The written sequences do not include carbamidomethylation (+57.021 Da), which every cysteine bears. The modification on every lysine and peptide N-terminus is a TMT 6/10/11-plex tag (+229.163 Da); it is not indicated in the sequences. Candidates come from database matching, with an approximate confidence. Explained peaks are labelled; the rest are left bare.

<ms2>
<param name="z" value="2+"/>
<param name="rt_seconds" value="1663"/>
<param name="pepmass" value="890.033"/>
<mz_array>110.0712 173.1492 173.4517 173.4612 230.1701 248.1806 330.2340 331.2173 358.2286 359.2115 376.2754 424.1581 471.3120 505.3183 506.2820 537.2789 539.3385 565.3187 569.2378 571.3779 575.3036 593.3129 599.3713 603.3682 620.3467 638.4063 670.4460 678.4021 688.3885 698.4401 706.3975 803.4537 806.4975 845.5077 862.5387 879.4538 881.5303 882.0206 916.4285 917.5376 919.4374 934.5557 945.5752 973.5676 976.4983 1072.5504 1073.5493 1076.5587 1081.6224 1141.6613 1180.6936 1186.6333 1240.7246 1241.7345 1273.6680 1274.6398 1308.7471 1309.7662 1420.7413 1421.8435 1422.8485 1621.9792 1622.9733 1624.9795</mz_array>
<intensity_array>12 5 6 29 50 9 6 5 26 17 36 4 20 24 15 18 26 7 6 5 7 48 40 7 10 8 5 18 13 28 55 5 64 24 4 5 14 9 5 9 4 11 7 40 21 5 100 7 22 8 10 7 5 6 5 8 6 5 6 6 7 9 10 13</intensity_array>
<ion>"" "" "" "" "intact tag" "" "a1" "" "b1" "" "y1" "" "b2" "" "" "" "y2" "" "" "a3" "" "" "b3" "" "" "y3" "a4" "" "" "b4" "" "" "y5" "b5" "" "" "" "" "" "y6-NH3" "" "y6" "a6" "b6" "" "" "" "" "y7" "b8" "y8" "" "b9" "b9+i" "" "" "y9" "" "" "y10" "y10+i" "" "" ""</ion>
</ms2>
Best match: QLQVFQPAVYK, high, 99%
Molecular formula: C79[13C]8H137N17[15N]2O20 | Calculated monoisotopic mass: 1778.0496 Da | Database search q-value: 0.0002 | Organism: Homo sapiens | Observed mass: 1778.051 Da
Likely also present: EFSLPPCVDEK [z=2] - y2 505.3183, b2 506.2820, b3 593.3129, y3 620.3467, b4 706.3975, b5 803.4537, y6 976.4983, y7 1073.5493, y8 1186.6333, y9 1273.6680, y10 1420.7413

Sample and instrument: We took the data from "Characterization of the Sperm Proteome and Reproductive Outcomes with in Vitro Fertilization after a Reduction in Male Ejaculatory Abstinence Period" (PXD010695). Species of origin: Homo sapiens. Recorded for this sample: material: sperm from semen; clinical group: normal. The protease here was trypsin. Mass spectrometer Orbitrap Fusion, fragmentation HCD.